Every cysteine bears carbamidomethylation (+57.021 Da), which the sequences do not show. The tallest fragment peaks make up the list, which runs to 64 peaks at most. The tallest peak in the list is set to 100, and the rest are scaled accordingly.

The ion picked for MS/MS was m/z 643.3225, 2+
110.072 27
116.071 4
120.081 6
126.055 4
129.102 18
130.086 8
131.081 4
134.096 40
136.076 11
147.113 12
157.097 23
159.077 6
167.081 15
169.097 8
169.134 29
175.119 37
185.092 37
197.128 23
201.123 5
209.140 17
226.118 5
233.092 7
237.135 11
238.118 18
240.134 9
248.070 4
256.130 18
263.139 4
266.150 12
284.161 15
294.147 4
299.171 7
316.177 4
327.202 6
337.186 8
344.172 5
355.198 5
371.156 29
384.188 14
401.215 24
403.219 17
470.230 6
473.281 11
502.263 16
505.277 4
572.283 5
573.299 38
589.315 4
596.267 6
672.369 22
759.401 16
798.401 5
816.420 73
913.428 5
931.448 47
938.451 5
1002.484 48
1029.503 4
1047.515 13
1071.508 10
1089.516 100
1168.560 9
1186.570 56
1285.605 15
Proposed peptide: VPSADGSVATPER
Est. probability: 99%
Not ruled out: none
Error: -0.4 ppm | Backbone bonds with an ion: 11 of 12 | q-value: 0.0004
Fragment annotation:
131.081	SA-28 internal
157.097	PS-28 internal
159.077	SA internal
167.081	PS-18 internal
169.134	a(2)
175.119	y(1)
185.092	PS internal
197.128	b(2)
238.118	PSA-18 internal
256.130	PSA internal
266.150	b(3)-18
284.161	b(3)
327.202	a(4)
337.186	b(4)-18
355.198	b(4)
371.156	PSAD internal
384.188	y(3)-17
401.215	y(3)
470.230	b(5)
502.263	y(4)
573.299	y(5)
596.267	b(7)-18
672.369	y(6)
759.401	y(7)
816.420	y(8)
931.448	y(9)
1002.484	y(10)
1071.508	y(11)-18
1089.516	y(11)
1168.560	y(12)-18
1186.570	y(12)

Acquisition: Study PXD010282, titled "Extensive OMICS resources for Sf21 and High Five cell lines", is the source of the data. The study covers Spodoptera frugiperda and Trichoplusia ni. Sample details: strain: Sf21; material: cells; extract: tryptic peptides, high pH reversed-phase prefractionated; method: MaxQuant Andromeda peak list, HCD FTMS. The digest was prepared with trypsin. The software merged each recognised isotope cluster into one peak at charge 1.